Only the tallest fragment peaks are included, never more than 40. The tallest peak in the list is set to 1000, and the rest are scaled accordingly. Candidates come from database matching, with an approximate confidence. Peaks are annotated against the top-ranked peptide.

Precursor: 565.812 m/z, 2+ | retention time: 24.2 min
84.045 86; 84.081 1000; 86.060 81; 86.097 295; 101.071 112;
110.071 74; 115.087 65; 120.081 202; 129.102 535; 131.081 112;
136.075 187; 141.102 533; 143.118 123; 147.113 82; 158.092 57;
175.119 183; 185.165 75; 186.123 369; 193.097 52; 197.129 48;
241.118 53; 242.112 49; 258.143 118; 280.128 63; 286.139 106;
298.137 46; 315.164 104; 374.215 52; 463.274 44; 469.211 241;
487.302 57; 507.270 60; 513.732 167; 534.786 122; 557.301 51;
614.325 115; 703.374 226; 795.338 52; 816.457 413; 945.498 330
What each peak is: 84.045 (immonium E-H2O) | 84.081 (immonium K-NH3) | 86.097 (immonium L/I) | 101.071 (immonium Q) | 158.092 (y1-NH3) | 175.119 (y1) | 186.123 (b1) | 258.143 (b4^2+) | 298.137 (b2-NH3) | 315.164 (b2) | 374.215 (y3) | 487.302 (y4) | 557.301 (precursor-NH3^2+) | 703.374 (y6) | 816.457 (y7) | 945.498 (y8)
Top hit: (cam)-KELSEIAQR
Match probability: 0.75
Alternatives: K(cam)ELSEIAQR (confidence 0.10)
The fragments leave the site open.

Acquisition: Runs compare knockout and wild-type samples across two acquisition batches. The later batch pairs liver and lung samples from individual knockout and wild-type animals; the earlier batch splits samples into H and L groups. The sample: material: liver. The digestion used trypsin. Frag. method: HCD.